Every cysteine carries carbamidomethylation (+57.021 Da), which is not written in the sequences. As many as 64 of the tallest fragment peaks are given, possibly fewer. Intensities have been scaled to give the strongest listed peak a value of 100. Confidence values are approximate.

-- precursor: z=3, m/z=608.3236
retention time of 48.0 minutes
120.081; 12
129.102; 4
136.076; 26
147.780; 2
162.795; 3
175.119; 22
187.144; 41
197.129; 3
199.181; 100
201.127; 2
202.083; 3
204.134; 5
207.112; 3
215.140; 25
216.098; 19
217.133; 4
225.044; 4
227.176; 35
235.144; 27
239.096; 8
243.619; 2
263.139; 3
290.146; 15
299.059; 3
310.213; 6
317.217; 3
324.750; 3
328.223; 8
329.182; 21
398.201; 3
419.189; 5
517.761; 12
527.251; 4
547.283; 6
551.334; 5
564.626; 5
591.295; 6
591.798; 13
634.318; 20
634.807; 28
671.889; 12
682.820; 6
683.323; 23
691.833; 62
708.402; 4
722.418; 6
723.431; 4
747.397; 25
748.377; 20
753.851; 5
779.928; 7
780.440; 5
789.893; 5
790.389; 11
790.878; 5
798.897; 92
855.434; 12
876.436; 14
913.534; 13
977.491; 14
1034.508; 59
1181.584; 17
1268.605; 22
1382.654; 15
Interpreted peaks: a(2) = 199.181, y(14)²⁺ = 798.897, y(12)²⁺ = 691.833, y(9) = 1034.508, IT-CO internal = 187.144, b(2) = 227.176, y(11)²⁺ = 634.807, IT internal = 215.140, y(6) = 747.397, y(12)-NH3²⁺ = 683.323, y(1) = 175.119, y(11) = 1268.605, TLN internal = 329.182, y(5) = 634.318, y(13)²⁺ = 748.377, y(10) = 1181.584, y(12) = 1382.654, y(2) = 290.146, y(7) = 876.436, y(8) = 977.491, y(15)²⁺ = 855.434, immonium F = 120.081, y(9)²⁺ = 517.761, y(14)-NH3²⁺ = 790.389, b(3) = 328.223, y(4) = 547.283, y(10)²⁺ = 591.295, b(3)-H2O = 310.213, y(12)-H2O²⁺ = 682.820, y(14)-H2O²⁺ = 789.893, y(3) = 419.189, NS internal = 202.083, IT-H2O internal = 197.129
Call: IITLNSFGTELSKEDR, probability 50%; IITINSFGTELSKEDR, probability 50%
Leucine and isoleucine cannot be told apart here.
Measured neutral mass: 1821.949 Da

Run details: Organism of origin: Homo sapiens. Which fragmentation method? HCD.